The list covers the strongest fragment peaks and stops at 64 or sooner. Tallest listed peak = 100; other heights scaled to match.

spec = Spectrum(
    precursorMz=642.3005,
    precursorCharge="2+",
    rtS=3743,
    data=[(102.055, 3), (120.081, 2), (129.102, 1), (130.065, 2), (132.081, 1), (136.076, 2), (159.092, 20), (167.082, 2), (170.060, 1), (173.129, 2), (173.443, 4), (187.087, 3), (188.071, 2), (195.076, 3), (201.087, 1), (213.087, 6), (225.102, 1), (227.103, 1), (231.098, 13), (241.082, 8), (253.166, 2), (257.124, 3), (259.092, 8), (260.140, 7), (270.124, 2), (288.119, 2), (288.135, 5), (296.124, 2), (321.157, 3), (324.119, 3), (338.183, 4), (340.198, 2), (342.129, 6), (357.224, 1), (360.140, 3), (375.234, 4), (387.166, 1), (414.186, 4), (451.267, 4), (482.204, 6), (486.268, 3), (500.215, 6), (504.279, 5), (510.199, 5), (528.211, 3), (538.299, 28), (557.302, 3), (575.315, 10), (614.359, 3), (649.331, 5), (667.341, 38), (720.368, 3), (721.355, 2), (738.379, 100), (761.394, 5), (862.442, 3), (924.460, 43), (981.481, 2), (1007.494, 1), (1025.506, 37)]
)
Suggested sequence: EETWAESLRY
Confidence in the match: 99%
Could also be: n/a
Modifications: none; Formula: C57H82N14O20; Calculated monoisotopic mass: 1282.5830 Da; Precursor mass error: +2.7 ppm; Explained intensity: 78%; Cleavages seen: 7 of 9; Protein match: Centrosomal protein of 78 kDa (CEP78, Q5JTW2); Protein positions: 209-218; Residues whose order the peaks leave open: R9-Y10
Fragment matches: 102.055 is a1; 136.076 is imm. Y; 159.092 is imm. W; 201.087 is internal AE; 231.098 is a2; 241.082 is b2-H2O; 259.092 is b2; 260.140 is internal TW-CO; 270.124 is internal TW-H2O; 288.119 is internal AES; 288.135 is internal TW; 321.157 is y2-NH3; 338.183 is y2; 342.129 is b3-H2O; 357.224 is internal SLR; 360.140 is b3; 387.166 is internal WAE; 451.267 is y3; 486.268 is internal ESLR; 528.211 is b4-H2O; 538.299 is y4; 649.331 is y5-H2O; 667.341 is y5; 720.368 is y6-H2O; 721.355 is y6-NH3; 738.379 is y6; 924.460 is y7; 1007.494 is y8-H2O; 1025.506 is y8

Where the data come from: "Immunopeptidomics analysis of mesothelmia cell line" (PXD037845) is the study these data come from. The sample derives from Homo sapiens. There was no protease digestion in this experiment. Instrument = Orbitrap Fusion.